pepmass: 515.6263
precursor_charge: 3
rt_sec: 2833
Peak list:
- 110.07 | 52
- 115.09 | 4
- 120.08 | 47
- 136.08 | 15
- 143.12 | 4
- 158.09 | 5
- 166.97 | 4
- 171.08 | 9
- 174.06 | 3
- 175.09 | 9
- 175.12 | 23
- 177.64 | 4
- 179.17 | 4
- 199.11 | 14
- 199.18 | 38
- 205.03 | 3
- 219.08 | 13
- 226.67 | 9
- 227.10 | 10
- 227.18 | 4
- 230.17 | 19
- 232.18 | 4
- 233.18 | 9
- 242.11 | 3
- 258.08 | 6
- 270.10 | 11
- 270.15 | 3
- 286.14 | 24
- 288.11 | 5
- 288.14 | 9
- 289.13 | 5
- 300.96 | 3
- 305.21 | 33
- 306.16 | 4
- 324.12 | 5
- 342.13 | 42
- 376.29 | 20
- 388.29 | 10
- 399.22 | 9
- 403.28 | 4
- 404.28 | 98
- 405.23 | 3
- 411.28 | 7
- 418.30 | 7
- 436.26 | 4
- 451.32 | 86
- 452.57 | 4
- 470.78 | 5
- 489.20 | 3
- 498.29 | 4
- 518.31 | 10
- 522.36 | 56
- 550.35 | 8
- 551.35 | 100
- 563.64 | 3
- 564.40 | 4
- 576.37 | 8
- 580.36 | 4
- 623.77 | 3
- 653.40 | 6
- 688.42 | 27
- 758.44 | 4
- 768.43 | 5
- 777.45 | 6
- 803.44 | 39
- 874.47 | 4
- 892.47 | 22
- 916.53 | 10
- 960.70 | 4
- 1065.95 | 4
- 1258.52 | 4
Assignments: immonium F at 120.08; PE-CO internal at 199.11; PE internal at 227.10; whole tag at 305.21; PED-H2O internal at 324.12; PED internal at 342.13; a1 at 376.29; b1 at 404.28; y1 at 451.32; FPED internal at 489.20; y2 at 522.36; b2 at 551.35; y3 at 653.40; y4 at 768.43; b4 at 777.45; b5-H2O at 874.47; b5 at 892.47
Leading candidate: (+304.21)-VFPEDMAK(+304.21)
Reliability: 99%
PTMs: a TMTpro tag on the N-terminus and a TMTpro tag on K8 | Elemental formula: C58[13C]14H115N11[15N]4O19S | Explained intensity: 53% | Backbone bonds with an ion: 6 of 7 | Protein: Mediator of RNA polymerase II transcription subunit 10 (MED10, Q9BTT4) | Residues: 116-123 | Organism: Homo sapiens | Order taken from the database: P3-E4

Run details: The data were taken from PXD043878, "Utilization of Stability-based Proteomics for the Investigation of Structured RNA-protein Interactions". Sample from Homo sapiens. The sample: strain: LNCaP; material: nuclear lysate. Peptides were generated by digestion with trypsin. Measured on Orbitrap Exploris 480 (HCD).